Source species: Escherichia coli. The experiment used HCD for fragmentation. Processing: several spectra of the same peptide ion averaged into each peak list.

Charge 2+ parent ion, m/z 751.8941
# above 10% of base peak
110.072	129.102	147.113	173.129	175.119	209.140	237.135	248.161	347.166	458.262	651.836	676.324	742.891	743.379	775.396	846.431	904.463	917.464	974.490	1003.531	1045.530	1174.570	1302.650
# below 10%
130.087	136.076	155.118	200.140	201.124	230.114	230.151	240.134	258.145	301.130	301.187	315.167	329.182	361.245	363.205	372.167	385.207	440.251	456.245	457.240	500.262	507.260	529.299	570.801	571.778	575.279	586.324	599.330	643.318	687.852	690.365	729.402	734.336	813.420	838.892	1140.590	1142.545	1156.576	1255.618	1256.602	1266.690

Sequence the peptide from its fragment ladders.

Precursor record: m/z 751.8941 | charge 2+ | neutral mass 1501.774 Da.

y ladder (C-terminus first), start = water + proton (19.018):
y1 175.119: +156.101 = R
y3 347.166: +172.047 = a gap (could be D + G, in either order)
y5 575.279: +228.113 = a gap (could be D + L/I, or E + V, or M + P, in either order)
y6 676.324: +101.045 = T
y7 775.396: +99.072 = V
y8 846.431: +71.035 = A
y9 917.464: +71.033 = A
y10 974.490: +57.026 = G
y11 1045.530: +71.040 = A
y12 1174.570: +129.040 = E
Remainder from the last y ion to MH+: 328.21 = a stretch that the mass alone does not identify

Starting from a proton (1.007), the b series reads from the N-terminus:
b2 201.124: +200.117 = a gap (could be L/I + S, or T + V, in either order)
b4 458.262: +257.138 = a gap (could be E + K, or R + T, in either order)
b5 529.299: +71.037 = A
b6 586.324: +57.025 = G

b 201.124 plus y 1174.570 differs from the neutral mass plus two protons by 128.09 = K

These singly charged ions give only part of the sequence: [200.117 Da]KEAGAAVT[228.113 Da][172.047 Da]R.

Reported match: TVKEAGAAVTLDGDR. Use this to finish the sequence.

TV accounts for the 200.117 gap (calc. 200.116).
LD accounts for the 228.113 gap (calc. 228.111).
GD accounts for the 172.047 gap (calc. 172.048).
The whole peptide comes to 1501.774 Da, against 1501.774 measured.

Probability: 99%
Assignments:
y1 175.12
y3 347.17
y5 575.28
y6 676.32
y7 775.40
y8 846.43
y9 917.46
y10 974.49
y11 1045.53
y12 1174.57
y13(2+) 651.84
b2 201.12
b4 458.26
b5 529.30
b6 586.32
b7(2+) 329.18
y13-NH3(2+) 643.32
b4-H2O 440.25
b10-NH3(2+) 456.25
a2 173.13
precursor-H2O(2+) 742.89
precursor-NH3(2+) 743.38
KE-CO internal 230.15
KE-H2O internal 240.13
KE internal 258.15